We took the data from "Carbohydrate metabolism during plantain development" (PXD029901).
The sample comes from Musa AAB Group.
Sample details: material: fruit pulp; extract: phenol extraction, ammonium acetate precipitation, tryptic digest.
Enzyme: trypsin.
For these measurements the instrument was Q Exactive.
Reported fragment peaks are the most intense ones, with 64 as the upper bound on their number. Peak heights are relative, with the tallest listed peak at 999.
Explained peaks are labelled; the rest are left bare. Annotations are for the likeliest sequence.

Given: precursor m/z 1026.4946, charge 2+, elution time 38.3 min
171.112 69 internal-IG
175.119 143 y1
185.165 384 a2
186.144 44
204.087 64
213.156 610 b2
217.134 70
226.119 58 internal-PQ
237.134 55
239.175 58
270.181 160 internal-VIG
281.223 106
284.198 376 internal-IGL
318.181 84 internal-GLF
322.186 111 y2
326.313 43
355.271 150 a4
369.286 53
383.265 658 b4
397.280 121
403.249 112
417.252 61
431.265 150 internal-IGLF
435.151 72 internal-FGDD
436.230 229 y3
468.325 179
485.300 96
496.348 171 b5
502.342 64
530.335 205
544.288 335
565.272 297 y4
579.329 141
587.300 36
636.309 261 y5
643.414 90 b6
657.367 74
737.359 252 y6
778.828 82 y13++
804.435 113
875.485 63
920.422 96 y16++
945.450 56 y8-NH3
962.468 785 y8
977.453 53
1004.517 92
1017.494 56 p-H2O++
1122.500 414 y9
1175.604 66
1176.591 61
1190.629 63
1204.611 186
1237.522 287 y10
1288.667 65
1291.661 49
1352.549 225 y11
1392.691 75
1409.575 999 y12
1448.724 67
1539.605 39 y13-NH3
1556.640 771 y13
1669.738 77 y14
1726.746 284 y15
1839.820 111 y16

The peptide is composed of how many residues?
It has 18 residues.

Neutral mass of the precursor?
It comes to 2050.975 Da, via (m/z − 1.00728) × 2.

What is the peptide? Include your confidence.
IVIGLFGDDC[Carbamidomethyl]PQTAENFR 99%

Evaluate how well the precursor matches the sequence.
Against the calculated m/z of 1026.4964, the error is -1.7 ppm.

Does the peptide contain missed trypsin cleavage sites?
None.

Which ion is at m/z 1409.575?
At m/z 1409.575: y12, corresponding to the last 12 residues (GDDCPQTAENFR), charge 1+.

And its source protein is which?
Peptidyl-prolyl cis-trans isomerase (GSMUA_77770.1, A0A804I5X6, Musa acuminata), residues 101 to 118.